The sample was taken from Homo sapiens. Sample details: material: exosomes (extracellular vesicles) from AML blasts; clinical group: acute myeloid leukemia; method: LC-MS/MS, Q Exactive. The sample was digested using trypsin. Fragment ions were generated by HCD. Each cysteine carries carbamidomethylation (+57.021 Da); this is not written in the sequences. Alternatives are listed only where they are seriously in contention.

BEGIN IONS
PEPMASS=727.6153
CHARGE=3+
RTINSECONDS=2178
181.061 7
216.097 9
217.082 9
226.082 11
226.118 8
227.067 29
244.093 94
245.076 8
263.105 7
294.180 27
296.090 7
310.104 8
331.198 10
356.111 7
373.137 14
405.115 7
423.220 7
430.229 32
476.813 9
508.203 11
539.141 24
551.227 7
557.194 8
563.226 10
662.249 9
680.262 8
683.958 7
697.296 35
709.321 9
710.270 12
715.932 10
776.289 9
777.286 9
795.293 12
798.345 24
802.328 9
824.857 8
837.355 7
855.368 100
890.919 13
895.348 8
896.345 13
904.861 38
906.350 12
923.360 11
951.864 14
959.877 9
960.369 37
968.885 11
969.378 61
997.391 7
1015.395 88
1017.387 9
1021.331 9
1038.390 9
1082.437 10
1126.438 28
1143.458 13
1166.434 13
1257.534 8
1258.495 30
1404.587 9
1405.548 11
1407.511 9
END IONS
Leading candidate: DQECDKFN(deam)QCGTCNEFK [0.98]
Mods: deamidation on N8
Molecular formula: C87H129N25O35S3
Precursor error: -0.2 ppm
Backbone bonds with an ion: 11 of 16
Protein: Cathepsin Z (CTSZ, Q9UBR2)
Identified fragments:
216.10  a2
226.08  b2-H2O
227.07  b2-NH3
244.09  b2
294.18  y2
356.11  b3-NH3
373.14  b3
423.22  y3
508.20  y8++
551.23  int. CDKF
563.23  y9-H2O++
680.26  y5-NH3
697.30  y5
776.29  b6
798.35  y6
837.36  y7-H2O
855.37  y7
896.35  y14-NH3++
904.86  y14++
923.36  b7
960.37  y15-H2O++
969.38  y15++
997.39  y8-H2O
1015.40  y8
1038.39  b8
1126.44  y9-NH3
1143.46  y9
1166.43  b9
1258.50  y10
1405.55  y11